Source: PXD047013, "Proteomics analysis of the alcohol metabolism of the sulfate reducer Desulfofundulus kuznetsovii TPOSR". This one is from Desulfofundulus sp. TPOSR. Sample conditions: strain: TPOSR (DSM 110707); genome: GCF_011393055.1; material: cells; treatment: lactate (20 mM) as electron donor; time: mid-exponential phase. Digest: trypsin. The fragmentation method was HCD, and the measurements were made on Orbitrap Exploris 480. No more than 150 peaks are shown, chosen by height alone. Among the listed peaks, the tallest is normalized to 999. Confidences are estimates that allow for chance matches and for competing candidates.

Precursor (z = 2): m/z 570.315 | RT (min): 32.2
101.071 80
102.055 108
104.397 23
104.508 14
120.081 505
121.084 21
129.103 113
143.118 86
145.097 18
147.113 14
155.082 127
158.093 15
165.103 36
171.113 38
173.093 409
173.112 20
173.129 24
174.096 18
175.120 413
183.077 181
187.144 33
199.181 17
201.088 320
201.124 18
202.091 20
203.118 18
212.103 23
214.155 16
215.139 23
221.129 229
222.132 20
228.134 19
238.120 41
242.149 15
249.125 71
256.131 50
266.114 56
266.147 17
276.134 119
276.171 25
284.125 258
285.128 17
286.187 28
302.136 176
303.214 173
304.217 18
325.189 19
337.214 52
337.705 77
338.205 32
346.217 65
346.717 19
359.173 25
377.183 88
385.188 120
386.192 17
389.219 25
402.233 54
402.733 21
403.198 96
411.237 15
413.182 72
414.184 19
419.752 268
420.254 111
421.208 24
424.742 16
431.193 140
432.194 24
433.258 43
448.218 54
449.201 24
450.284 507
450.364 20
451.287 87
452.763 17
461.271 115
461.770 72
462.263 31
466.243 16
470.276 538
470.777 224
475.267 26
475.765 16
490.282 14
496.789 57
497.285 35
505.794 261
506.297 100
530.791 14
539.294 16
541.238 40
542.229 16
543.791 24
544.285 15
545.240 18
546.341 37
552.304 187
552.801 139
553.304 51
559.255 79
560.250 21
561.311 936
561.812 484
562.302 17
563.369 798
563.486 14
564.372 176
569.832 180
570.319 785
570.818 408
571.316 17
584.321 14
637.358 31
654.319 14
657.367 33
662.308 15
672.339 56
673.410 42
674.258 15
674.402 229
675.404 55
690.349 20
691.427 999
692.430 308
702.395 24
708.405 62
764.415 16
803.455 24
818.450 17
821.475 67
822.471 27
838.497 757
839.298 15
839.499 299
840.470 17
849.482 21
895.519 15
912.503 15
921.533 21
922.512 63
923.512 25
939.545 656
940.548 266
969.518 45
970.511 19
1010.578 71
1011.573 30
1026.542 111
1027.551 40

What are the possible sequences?
  EATFQLFKR: 0.99

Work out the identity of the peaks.
y1 +R = 175.120; y2 +K = 303.214; y3 +F = 450.284; y4 +L = 563.369; y5 +Q = 691.427; y5(2+) = 346.217; y6 +F = 838.497; y6(2+) = 419.752; y7 +T = 939.545; y7(2+) = 470.276; y8 +A = 1010.578; y8(2+) = 505.794; b2 +EA = 201.088; b3 +T = 302.136; b4 +F = 449.201; b6 +QL = 690.349; y1-17 = 158.093; y2-17 = 286.187; y3-17 = 433.258; y4-17 = 546.341; y5-17 = 674.402; y5-17(2+) = 337.705; y6-17 = 821.475; y6-17(2+) = 411.237; y7-18 = 921.533; y7-17 = 922.512; y7-18(2+) = 461.271; y8-18(2+) = 496.789; b2-18 = 183.077; b3-18 = 284.125; b4-18 = 431.193; b5-18 = 559.255; b6-18 = 672.339; a1 = 102.055; a2 = 173.093; a4 = 421.208; precursor-18(2+) = 561.311; precursor(2+) = 570.319; int. QL-28 = 214.155; int. TF-28 = 221.129; int. QL = 242.149; int. TF = 249.125; int. FQ = 276.134; int. FK = 276.171; int. TFQ-18 = 359.173; int. TFQ = 377.183; int. FQL = 389.219; int. ATFQ = 448.218; immonium Q = 101.071; immonium F = 120.081; immonium F iso1 = 121.084; a2 iso1 = 174.096; b2 iso1 = 202.091; int. TF-28 iso1 = 222.132; b3-18 iso1 = 285.128; y2 iso1 = 304.217; y5-17(2+) iso1 = 338.205; y5(2+) iso1 = 346.717; y6(2+) iso1 = 420.254; b4-18 iso1 = 432.194; y3 iso1 = 451.287; y7-18(2+) iso1 = 461.770; y7(2+) iso1 = 470.777; y8(2+) iso1 = 506.297; precursor-18(2+) iso1 = 561.812; y4 iso1 = 564.372; precursor(2+) iso1 = 570.818; precursor(2+) iso2 = 571.316; y5-17 iso1 = 675.404; y5 iso1 = 692.430; y6-17 iso1 = 822.471; y6 iso1 = 839.499; y7-17 iso1 = 923.512; y7 iso1 = 940.548; y8 iso1 = 1011.573